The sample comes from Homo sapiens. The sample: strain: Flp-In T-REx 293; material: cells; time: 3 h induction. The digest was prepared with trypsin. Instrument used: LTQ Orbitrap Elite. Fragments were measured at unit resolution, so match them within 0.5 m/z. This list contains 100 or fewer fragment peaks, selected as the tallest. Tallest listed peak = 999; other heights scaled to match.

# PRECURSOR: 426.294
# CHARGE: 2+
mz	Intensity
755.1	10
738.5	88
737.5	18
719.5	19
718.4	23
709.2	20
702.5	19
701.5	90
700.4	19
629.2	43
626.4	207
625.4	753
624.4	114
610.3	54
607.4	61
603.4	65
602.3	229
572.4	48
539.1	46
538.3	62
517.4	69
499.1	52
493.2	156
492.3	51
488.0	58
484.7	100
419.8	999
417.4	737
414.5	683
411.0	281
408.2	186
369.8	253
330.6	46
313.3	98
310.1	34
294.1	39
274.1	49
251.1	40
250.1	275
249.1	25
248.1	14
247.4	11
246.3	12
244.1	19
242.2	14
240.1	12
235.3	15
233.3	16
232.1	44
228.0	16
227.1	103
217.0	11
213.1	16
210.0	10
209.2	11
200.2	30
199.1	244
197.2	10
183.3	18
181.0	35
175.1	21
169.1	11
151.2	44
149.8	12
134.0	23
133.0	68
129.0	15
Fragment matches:
  151.2 y1 +K[Label:2H(4)]
  250.1 y2 +V
  493.2 y4 +NE
  625.4 y5 +K[Label:2H(4)]
  313.3 y5++
  738.5 y6 +I
  369.8 y6++
  227.1 b2 +II
  602.3 b5 +K[Label:2H(4)]NE
  701.5 b6 +V
  133.0 y1-H2O
  232.1 y2-H2O
  607.4 y5-H2O
  199.1 a2
  417.4 p-H2O++
  603.4 b5 M+1
  626.4 y5 M+1
  702.5 b6 M+1
Shortlist: {"IIK[Label:2H(4)]NEVK[Label:2H(4)]": 0.99}
Molecular formula: C38H62[2H]8N10O11
Calculated mass: 850.5728 Da
Share of listed intensity explained: 50%
Backbone bonds with an ion: 5 of 6
Source protein: Large ribosomal subunit protein eL14 (RPL14, P50914)
Protein positions: 122-128
Organism: Homo sapiens
Observed mass: 850.573 Da
Residues whose order the peaks leave open: N4-E5